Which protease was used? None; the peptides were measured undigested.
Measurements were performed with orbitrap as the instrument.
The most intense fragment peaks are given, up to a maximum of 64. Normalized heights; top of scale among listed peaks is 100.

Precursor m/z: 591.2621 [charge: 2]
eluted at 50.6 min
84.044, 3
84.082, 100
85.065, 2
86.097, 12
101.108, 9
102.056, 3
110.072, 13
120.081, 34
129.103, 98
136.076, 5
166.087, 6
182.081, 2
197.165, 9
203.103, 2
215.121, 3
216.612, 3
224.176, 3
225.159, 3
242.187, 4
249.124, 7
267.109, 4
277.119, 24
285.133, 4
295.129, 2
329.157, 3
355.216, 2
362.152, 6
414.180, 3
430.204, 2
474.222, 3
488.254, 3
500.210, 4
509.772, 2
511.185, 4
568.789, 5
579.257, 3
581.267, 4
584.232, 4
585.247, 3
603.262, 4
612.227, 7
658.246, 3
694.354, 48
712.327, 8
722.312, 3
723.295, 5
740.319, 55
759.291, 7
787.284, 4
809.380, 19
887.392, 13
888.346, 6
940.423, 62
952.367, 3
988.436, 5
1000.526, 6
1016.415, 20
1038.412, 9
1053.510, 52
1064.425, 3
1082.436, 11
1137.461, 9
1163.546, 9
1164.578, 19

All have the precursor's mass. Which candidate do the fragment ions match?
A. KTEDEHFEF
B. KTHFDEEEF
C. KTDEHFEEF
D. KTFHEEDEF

The answer is A, KTEDEHFEF.

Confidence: 0.99
Annotated peaks:
166.087,y1
295.129,y2
579.257,y4
952.367,y7
474.222,b4
603.262,b5
740.319,b6
887.392,b7
277.119,y2-H2O
585.247,b5-H2O
722.312,b6-H2O
723.295,b6-NH3
362.152,b6-NH3(2+)
500.210,b8-NH3(2+)
101.108,a1
712.327,a6
414.180,int(EHF)
84.044,imm E-H2O
84.082,imm K-NH3
102.056,imm E
110.072,imm H
120.081,imm F